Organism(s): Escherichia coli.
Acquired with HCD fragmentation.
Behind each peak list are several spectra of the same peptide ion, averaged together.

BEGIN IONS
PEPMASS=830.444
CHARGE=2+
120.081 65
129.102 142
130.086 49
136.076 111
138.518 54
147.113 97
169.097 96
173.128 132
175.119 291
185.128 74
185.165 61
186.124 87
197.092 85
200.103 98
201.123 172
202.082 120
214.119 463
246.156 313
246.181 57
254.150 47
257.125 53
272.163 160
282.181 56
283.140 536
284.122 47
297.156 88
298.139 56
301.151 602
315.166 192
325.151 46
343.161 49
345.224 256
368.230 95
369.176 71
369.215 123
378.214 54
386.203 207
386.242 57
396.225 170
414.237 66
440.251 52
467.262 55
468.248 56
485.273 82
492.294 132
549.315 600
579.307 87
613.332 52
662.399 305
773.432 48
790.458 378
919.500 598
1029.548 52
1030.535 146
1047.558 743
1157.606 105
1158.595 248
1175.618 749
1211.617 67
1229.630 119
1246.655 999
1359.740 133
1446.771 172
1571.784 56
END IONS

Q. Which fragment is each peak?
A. [(120.08, "immonium F"), (173.13, "int. SL-CO"), (175.12, "y1"), (185.13, "int. LA"), (186.12, "a2"), (197.09, "b2-NH3"), (200.10, "int. AQ"), (201.12, "int. SL"), (202.08, "int. NS"), (214.12, "b2"), (246.16, "y2"), (254.15, "int. SLA-H2O"), (257.13, "int. QQ"), (272.16, "int. SLA"), (283.14, "b3-H2O"), (284.12, "b3-NH3"), (297.16, "int. NSL-H2O"), (301.15, "b3"), (315.17, "int. NSL"), (345.22, "y3"), (386.20, "int. NSLA"), (386.24, "a4"), (396.23, "b4-H2O"), (414.24, "b4"), (467.26, "b5-H2O"), (468.25, "b5-NH3"), (485.27, "b5"), (492.29, "y4"), (549.32, "y5"), (579.31, "y10-H2O++"), (613.33, "b6"), (662.40, "y6"), (773.43, "y7-NH3"), (790.46, "y7"), (919.50, "y8"), (1029.55, "y9-H2O"), (1030.54, "y9-NH3"), (1047.56, "y9"), (1157.61, "y10-H2O"), (1158.60, "y10-NH3"), (1175.62, "y10"), (1229.63, "y11-NH3"), (1246.66, "y11"), (1359.74, "y12"), (1446.77, "y13")]

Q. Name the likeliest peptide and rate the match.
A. VNSLAQQEQLGFVAR, 99%

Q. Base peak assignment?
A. The peak at m/z 1246.655 is the ion y11, which here means the last 11 residues (AQQEQLGFVAR), charge 1+.

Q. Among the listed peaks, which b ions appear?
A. b2, b3, b4, b5 and b6.